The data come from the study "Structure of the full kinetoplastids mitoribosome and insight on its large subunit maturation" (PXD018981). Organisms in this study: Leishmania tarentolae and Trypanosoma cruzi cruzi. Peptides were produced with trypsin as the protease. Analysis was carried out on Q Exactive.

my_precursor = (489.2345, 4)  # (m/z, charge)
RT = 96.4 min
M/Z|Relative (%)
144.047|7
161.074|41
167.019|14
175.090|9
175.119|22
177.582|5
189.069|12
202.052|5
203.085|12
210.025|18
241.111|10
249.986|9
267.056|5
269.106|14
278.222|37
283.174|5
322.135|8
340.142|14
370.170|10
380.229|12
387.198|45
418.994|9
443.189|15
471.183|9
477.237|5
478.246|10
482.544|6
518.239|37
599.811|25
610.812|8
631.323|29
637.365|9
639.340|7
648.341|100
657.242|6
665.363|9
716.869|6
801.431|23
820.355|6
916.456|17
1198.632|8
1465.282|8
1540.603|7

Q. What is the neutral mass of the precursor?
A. 1952.909 Da; that is (m/z − 1.00728) times 4.

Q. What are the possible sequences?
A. GMMAMHPPGKDGLLMPDR (confidence 0.99)

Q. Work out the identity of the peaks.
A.
161.07  a2
175.09  int(MA-CO)
175.12  y1
189.07  b2
203.09  int(MA)
241.11  int(MH-CO)
269.11  int(MH)
283.17  int(PGK)
340.14  int(AMH)
370.17  y3-NH3
380.23  int(PPGK)
387.20  y3
471.18  int(MAMH)
478.25  y13(3+)
518.24  y4
599.81  y11(2+)
631.32  y5
639.34  y12-H2O(2+)
648.34  y12(2+)
716.87  y13(2+)
801.43  y7
916.46  y8
1198.63  y11

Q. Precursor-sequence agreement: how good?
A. Compared with the calculated m/z (489.2346), the error amounts to -0.2 ppm.